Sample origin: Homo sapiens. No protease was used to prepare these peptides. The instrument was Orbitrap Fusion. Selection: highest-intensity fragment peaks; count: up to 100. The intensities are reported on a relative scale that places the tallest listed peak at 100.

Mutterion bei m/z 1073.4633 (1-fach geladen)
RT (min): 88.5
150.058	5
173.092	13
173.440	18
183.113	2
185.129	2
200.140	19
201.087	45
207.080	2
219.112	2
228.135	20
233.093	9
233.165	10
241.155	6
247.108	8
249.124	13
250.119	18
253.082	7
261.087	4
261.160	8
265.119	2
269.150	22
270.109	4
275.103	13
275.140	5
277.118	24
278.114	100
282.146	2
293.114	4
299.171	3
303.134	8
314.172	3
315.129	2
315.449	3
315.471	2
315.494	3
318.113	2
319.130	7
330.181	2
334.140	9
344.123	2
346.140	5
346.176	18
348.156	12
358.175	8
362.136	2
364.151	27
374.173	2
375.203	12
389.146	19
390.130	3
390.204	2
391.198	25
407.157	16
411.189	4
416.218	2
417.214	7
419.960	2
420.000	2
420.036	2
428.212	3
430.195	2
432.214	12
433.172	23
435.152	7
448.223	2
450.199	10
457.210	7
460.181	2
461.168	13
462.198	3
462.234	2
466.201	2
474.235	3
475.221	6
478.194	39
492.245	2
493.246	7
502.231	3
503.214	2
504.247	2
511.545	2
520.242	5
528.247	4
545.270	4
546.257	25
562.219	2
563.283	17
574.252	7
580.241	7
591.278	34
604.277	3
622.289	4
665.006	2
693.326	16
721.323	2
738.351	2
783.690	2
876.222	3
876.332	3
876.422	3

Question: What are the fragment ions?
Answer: 150.06 [y1 +M], 207.08 [y2 +G], 201.09 [b2 +AE], 364.15 [b3 +Y], 478.19 [b4 +N], 591.28 [b5 +I], 738.35 [b6 +F], 318.11 [y3-H2O], 460.18 [b4-H2O], 461.17 [b4-NH3], 574.25 [b5-NH3], 721.32 [b6-NH3], 173.09 [a2], 450.20 [a4], 563.28 [a5], 334.14 [FEG internal], 375.20 [NIF internal], 389.15 [EYN-H2O internal], 390.20 [IFE internal], 391.20 [YNI internal], 407.16 [EYN internal], 504.25 [NIFE internal], 520.24 [EYNI internal]

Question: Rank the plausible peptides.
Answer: AEYNIFEGM, probability 0.99